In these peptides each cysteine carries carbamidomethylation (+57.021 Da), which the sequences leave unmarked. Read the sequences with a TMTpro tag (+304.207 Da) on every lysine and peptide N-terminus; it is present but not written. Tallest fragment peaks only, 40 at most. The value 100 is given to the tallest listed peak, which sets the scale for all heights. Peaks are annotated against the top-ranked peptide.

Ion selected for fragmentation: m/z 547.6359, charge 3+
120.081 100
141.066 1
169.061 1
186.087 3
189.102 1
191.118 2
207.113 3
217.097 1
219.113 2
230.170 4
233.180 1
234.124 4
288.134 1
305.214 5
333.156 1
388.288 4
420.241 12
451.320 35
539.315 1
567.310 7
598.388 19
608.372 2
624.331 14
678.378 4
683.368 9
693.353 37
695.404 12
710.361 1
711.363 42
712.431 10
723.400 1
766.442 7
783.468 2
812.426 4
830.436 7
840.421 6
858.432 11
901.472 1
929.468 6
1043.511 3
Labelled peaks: 120.081: Imm-F | 186.087: AN internal | 191.118: FA-CO internal | 219.113: FA internal | 305.214: tag ion | 333.156: FAN internal | 420.241: b1+ | 451.320: y1+ | 539.315: a2+ | 567.310: b2+ | 598.388: y2+ | 624.331: b3+ | 683.368: a4+ | 693.353: b4-H2O+ | 695.404: y3-NH3+ | 711.363: b4+ | 712.431: y3+ | 766.442: y4-NH3+ | 783.468: y4+ | 830.436: a5+ | 840.421: b5-H2O+ | 858.432: b5+ | 901.472: a6+ | 929.468: b6+ | 1043.511: b7+
Sequence: DFGSFANFK (99%)
Mods: only the fixed ones | Elemental formula: C65[13C]14H115N13[15N]4O20 | Calculated mass: 1639.8855 Da | Matched intensity: 91% | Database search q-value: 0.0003 | Protein's organism: Python bivittatus

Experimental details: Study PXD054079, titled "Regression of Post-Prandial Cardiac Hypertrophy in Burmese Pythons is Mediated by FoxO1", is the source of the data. Biological source: Python bivittatus. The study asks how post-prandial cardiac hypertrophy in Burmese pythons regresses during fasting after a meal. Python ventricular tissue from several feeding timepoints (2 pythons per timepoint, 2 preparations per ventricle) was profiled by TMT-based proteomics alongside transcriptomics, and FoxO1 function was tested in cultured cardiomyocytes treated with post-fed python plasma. The protein sample was treated with trypsin for digestion. The peptides were measured on Q Exactive HF-X. Charge deconvolution was applied to those fragments whose charge was readable.